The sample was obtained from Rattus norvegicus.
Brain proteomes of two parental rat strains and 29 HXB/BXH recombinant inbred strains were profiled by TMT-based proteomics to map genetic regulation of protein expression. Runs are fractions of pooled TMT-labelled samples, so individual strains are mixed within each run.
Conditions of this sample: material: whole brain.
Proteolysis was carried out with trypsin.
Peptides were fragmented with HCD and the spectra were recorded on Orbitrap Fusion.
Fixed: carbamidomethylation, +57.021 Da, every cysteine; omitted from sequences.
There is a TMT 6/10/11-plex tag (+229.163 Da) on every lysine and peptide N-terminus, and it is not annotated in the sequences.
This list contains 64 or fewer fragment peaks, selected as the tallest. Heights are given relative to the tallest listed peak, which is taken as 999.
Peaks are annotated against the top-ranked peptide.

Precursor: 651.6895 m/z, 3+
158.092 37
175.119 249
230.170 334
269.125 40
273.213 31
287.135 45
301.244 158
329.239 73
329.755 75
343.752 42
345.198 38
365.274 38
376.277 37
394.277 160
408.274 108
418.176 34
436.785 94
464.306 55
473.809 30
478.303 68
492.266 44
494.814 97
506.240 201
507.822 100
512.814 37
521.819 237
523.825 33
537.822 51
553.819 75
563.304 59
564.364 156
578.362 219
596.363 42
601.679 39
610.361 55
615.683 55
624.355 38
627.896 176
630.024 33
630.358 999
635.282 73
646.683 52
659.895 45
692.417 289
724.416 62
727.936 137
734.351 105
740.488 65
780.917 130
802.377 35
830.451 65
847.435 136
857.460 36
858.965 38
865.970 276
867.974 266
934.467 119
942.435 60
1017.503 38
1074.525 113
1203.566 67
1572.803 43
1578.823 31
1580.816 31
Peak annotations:
158.09,y1-NH3
175.12,y1
230.17,tag ion
287.14,y2-NH3
301.24,a1
329.24,b1
343.75,b2²⁺
408.27,b3²⁺
418.18,y3-NH3
436.79,b4²⁺
506.24,y4
553.82,b6²⁺
610.36,b7²⁺
630.36,prec-CH4SO³⁺
635.28,y5
659.90,b8²⁺
724.42,b9²⁺
734.35,y6
847.44,y7
934.47,y8
1017.50,y9-CH4SO
1074.53,y10-CH4SO
1203.57,y11-CH4SO
Top candidate: VKEGM[Oxidation]SIVEAMER
Probability correct: 0.99
Lower-ranked matches: n/a
Formula: C77[13C]8H147N19[15N]2O26S2
Precursor mass error: -0.5 ppm
Intensity explained: 48%
Bonds covered: 10 of 12
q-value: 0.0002